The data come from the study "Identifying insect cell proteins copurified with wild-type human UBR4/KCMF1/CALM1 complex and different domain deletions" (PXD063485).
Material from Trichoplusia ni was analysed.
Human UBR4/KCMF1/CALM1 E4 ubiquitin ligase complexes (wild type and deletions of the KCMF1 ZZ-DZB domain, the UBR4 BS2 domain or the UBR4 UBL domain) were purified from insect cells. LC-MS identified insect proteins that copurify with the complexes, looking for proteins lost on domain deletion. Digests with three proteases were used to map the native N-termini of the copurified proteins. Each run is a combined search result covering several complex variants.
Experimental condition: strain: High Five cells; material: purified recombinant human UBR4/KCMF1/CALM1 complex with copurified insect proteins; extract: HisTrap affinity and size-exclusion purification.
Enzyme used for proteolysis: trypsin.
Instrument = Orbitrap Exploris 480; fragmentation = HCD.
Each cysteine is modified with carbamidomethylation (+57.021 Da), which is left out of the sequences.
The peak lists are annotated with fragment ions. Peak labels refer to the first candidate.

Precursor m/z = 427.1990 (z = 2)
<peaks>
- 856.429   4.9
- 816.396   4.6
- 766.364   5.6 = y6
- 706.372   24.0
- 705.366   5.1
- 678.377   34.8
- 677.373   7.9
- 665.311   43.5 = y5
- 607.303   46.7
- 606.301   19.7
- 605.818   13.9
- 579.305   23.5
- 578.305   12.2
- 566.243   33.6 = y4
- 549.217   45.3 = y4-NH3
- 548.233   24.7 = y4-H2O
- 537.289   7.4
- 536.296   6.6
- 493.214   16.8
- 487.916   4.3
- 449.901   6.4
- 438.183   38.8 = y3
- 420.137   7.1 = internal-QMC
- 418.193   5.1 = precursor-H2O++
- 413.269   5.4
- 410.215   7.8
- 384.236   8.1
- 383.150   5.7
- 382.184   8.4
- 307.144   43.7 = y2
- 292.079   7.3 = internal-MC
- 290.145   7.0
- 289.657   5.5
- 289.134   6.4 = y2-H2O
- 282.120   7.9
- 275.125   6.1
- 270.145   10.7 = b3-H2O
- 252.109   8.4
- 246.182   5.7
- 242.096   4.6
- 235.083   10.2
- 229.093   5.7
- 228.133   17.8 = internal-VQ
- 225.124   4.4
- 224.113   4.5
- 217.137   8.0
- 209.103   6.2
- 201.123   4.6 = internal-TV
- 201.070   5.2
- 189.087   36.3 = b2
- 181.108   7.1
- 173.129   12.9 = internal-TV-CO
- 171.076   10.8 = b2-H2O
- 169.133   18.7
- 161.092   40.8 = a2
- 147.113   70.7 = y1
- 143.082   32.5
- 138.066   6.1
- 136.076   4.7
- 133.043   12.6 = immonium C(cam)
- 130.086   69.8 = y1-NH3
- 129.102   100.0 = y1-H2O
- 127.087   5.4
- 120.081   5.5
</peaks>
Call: STVQMCK
Confidence: almost certain, 99%
PTMs: only the fixed ones
Calculated monoisotopic mass: 852.3834 Da
Error: +0.1 ppm
Share of listed intensity explained: 59%
Cleavages seen: 6 of 6
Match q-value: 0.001
Taxon: Trichoplusia ni
Neutral mass: 852.383 Da
Residues the ladder does not order: none